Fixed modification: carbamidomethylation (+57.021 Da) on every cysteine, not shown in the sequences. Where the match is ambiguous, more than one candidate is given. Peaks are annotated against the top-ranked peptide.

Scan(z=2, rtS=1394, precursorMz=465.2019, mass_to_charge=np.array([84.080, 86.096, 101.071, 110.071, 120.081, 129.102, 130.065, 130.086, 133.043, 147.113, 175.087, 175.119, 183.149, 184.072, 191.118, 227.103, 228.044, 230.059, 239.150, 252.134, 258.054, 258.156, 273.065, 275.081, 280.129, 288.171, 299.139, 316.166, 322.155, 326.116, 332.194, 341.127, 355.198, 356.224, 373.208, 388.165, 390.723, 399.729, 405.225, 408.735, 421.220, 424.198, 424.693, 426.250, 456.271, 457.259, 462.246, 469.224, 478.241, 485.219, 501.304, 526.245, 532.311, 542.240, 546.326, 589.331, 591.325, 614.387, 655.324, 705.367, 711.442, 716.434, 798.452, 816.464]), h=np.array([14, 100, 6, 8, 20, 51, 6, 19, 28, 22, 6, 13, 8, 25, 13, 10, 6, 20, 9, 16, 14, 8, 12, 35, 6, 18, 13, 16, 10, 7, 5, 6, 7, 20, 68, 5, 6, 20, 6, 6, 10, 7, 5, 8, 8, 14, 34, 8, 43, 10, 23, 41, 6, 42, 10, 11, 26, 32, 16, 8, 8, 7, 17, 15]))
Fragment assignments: immonium L/I (86.10); y4 (542.24); b2 (275.08); a1 (133.04); immonium F (120.08); y5 (655.32); b2-NH3 (258.05); y1 (175.12); y3 (485.22); b3 (388.17)
Interpretation: CNIGFM[Dioxidation]R
Reliability: fairly confident, 90%
Modified residues: dioxidation on M6; Theoretical neutral mass: 928.3895 Da; Error: -0.3 ppm; Intensity explained: 26%; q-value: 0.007; Neutral mass: 928.389 Da; Residues the ladder does not order: C1-N2, F5-M6

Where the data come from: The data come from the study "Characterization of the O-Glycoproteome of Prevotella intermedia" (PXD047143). Origin (species): Prevotella intermedia ATCC 25611 = DSM 20706. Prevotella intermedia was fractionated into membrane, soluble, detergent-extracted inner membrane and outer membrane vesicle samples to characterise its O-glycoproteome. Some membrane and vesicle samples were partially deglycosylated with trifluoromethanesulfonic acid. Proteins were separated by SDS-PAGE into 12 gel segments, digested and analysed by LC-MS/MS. Sample conditions: strain: ATCC 25611. The digestion used trypsin. Spectra were acquired on Orbitrap Fusion Lumos.